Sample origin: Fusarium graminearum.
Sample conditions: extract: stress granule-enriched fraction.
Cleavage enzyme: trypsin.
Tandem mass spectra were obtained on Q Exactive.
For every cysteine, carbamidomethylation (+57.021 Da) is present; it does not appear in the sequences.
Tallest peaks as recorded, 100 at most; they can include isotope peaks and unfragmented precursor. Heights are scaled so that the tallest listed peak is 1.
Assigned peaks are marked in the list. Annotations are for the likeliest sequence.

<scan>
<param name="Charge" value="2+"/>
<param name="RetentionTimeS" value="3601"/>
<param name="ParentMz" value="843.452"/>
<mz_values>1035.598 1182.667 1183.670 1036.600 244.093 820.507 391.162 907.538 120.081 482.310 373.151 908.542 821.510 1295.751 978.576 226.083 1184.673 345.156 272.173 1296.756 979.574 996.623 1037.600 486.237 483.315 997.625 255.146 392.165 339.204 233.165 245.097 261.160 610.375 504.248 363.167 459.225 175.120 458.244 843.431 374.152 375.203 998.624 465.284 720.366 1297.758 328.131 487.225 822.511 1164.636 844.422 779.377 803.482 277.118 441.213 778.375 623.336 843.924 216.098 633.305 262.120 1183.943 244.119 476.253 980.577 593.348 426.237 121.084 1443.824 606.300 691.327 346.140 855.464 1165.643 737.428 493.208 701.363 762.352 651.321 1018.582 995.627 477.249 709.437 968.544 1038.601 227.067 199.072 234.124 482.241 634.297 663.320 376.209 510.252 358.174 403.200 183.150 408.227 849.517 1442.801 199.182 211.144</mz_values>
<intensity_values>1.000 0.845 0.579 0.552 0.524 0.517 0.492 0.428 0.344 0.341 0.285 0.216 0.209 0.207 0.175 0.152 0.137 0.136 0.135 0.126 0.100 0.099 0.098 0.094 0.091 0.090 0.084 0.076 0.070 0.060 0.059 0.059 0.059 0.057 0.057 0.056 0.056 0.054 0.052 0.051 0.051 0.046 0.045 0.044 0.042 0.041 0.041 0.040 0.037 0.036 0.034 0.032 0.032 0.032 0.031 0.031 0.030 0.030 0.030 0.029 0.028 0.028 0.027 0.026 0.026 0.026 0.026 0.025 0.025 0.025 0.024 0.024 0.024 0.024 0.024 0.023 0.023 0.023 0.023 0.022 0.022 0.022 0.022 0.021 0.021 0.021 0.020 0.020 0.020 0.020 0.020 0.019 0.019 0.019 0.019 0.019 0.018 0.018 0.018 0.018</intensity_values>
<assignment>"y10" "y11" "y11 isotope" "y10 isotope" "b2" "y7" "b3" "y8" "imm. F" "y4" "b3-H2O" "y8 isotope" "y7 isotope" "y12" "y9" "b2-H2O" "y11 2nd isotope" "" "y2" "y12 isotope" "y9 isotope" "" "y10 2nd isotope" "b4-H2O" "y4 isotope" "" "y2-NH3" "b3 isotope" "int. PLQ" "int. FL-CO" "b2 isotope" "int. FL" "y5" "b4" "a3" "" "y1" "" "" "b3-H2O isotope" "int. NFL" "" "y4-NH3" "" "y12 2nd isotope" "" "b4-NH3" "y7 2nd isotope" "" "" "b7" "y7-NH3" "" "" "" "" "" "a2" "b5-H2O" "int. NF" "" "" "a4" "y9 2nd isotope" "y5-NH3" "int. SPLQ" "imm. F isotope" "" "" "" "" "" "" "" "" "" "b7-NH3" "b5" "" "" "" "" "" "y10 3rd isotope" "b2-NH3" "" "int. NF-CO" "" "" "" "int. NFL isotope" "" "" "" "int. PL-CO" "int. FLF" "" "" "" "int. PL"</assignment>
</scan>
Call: ENFLFGASPLQPLPR
Assignment confidence: 99%
PTMs: none; Chemical formula: C79H120N20O21; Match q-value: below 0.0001; Organism: Gibberella zeae; Precursor neutral mass: 1684.889 Da; Residues the ladder does not order: E1-N2, P9-L10, P12-L13